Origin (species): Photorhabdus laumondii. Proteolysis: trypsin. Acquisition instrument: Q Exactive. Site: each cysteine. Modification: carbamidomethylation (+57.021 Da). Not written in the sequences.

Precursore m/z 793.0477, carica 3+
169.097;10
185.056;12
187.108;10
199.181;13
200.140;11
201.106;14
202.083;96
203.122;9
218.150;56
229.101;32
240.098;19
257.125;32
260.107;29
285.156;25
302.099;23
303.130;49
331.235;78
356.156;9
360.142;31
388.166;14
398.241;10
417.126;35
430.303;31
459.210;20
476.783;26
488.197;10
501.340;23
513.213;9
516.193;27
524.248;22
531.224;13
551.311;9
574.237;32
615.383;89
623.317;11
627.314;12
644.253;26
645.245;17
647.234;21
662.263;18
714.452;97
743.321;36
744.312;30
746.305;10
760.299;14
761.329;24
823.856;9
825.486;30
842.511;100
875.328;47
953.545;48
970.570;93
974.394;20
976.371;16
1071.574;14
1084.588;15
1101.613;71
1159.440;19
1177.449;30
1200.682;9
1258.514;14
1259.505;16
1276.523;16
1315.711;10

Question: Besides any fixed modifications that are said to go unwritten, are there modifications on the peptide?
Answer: None to report.

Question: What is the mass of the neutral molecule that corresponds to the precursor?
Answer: The value is 2376.121 Da, the product of (m/z − 1.00728) and 3.

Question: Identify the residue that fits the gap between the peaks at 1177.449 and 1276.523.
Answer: Spacing 99.074 -> valine (V), residue mass 99.068.

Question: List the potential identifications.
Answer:
1. SNTPMMVDGEDVMQQVNAVLAK 99%

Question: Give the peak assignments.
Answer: 842.511 [y_8], 714.452 [y_7], 202.083 [b_2], 970.570 [y_9], 615.383 [y_6], 331.235 [y_3], 1101.613 [y_10], 218.150 [y_2], 303.130 [b_3], 953.545 [y_9-NH3], 743.321 [b_7-H2O], 417.126 [int(DGED)], 574.237 [int(PMMVD)], 257.125 [int(QQ)], 229.101 [int(PM)], 360.142 [int(PMM)], 430.303 [y_4], 744.312 [b_7-NH3], 1177.449 [b_11], 825.486 [y_8-NH3], 260.107 [int(MQ)], 644.253 [b_6-H2O], 285.156 [int(VNA)], 761.329 [b_7], 501.340 [y_5], 302.099 [int(DGE)], 459.210 [int(PMMV)], 1159.440 [b_11-H2O], 662.263 [b_6], 1259.505 [b_12-NH3], 1276.523 [b_12], 1084.588 [y_10-NH3], 201.106 [int(PM-CO)], 1258.514 [b_12-H2O], 388.166 [int(MQQ)], 531.224 [b_5], 185.056 [b_2-NH3], 200.140 [y_2-H2O], 1315.711 [y_12], 398.241 [int(NAVL)], 513.213 [b_5-H2O], 551.311 [y_10^2], 1200.682 [y_11]

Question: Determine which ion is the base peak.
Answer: The annotation at m/z 842.511 is y_8, which stands for the last 8 residues (QVNAVLAK), charge 1+.

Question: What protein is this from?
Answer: Glucose-6-phosphate isomerase (pgi, Q7MZB4), residues 105 to 126.